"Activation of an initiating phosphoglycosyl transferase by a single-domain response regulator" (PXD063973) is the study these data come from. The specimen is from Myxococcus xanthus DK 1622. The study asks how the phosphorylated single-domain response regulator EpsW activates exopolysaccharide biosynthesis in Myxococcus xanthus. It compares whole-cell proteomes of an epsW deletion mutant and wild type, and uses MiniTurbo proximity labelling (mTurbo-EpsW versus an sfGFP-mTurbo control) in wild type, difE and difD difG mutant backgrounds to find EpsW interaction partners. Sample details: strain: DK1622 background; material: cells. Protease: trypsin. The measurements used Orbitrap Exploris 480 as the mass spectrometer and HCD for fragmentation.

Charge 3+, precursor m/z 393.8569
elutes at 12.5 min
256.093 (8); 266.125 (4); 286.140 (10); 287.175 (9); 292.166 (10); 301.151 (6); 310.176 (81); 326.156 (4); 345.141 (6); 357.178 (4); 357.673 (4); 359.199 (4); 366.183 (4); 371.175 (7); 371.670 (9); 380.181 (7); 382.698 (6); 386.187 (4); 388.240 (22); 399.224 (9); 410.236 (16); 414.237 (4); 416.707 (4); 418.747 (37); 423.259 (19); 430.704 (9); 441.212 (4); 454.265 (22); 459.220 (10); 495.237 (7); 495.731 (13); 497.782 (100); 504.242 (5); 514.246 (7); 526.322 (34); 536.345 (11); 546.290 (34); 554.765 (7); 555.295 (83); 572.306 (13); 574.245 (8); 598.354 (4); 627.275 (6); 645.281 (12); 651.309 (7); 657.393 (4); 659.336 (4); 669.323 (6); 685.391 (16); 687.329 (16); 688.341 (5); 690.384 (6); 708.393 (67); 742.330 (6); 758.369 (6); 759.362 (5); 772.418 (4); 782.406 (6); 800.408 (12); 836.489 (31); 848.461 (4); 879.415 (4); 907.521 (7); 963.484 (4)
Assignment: ATQDIHGAHVM, 90%
Calculated monoisotopic mass: 1178.5502 Da
Error: -1.2 ppm
Explained intensity: 8%
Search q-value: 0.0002
Organism: Myxococcus xanthus
Residues whose order the peaks leave open: G7-A8, H9-M11
Peak identities:
301.151 b3
326.156 y6++
382.698 y7++
386.187 y3
495.237 y9-H2O++
495.731 y9-NH3++
504.242 y9++
514.246 y5
554.765 y10++
651.309 y6
879.415 y8